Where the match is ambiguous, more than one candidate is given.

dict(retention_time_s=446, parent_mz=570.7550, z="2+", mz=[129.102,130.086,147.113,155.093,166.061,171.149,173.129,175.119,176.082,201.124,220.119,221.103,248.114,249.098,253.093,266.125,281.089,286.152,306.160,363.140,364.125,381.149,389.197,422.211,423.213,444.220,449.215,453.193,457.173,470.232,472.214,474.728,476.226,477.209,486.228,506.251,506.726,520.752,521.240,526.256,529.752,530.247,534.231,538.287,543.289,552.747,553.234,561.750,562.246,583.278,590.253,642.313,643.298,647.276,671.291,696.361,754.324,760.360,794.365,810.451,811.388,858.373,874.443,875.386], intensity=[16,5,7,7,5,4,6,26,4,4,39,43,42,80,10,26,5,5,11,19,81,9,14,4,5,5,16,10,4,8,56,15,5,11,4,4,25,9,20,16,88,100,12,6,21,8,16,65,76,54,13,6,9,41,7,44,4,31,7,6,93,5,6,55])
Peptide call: QHDLGHM[Oxidation]MR
Estimated probability: 80%
Alternative assignments: QHDLGHMM[Oxidation]R (prob. 20%)
The fragments leave the site open.
Peak identities for the first candidate: 811.388 y7-CH4SO+; 364.125 b3-NH3+; 249.098 b2-NH3+; 562.246 p-NH3++; 561.750 p-H2O++; 875.386 y7+; 583.278 y5-CH4SO+; 696.361 y6-CH4SO+; 248.114 b2-H2O+; 647.276 y5+; 760.360 y6+; 266.125 b2+; 175.119 y1+; 506.726 y8++; 363.140 b3-H2O+; 526.256 y4-CH4SO+; 474.728 y8-CH4SO++; 389.197 y3-CH4SO+; 590.253 y4+; 534.231 b5-NH3+; 477.209 b4-NH3+; 306.160 y2+; 253.093 internal HD; 453.193 y3+; 381.149 b3+; 671.291 b6-NH3+; 476.226 b4-H2O+

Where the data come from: Sample details: strain: H9c2. Proteins were digested with trypsin. The data were collected using HCD fragmentation.